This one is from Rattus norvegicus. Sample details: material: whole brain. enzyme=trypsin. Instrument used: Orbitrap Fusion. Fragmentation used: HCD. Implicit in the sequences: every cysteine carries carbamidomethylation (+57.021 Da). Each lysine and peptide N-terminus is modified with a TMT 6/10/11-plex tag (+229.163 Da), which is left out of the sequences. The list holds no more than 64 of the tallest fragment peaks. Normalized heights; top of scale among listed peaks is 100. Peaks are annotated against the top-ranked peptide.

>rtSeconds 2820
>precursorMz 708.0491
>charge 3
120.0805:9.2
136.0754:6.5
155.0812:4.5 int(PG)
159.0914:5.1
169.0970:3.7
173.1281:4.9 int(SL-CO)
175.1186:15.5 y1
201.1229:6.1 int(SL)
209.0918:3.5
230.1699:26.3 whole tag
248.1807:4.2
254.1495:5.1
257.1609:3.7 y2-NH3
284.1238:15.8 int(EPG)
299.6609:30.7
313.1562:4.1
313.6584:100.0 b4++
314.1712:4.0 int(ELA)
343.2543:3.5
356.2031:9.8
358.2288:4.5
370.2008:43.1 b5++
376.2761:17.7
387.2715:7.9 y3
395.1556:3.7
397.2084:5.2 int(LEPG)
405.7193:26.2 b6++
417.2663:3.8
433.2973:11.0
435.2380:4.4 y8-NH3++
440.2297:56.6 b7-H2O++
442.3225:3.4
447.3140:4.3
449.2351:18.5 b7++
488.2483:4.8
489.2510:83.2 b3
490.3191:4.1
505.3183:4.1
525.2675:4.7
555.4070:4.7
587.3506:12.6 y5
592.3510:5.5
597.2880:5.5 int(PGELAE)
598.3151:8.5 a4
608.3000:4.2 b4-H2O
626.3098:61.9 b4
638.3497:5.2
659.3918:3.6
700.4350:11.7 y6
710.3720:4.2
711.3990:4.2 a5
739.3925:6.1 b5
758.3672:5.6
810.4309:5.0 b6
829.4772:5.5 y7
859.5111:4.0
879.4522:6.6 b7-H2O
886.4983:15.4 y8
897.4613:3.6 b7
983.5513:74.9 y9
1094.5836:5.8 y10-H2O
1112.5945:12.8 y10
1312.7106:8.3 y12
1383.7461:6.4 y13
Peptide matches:
1. GSDHLASLEPGELAELVR - high
PTMs: only the fixed ones
Formula: C89[13C]4H153N24[15N]O31
Share of listed intensity explained: 79%
Backbone bonds with an ion: 13 of 17
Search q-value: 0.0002
Neutral mass: 2121.125 Da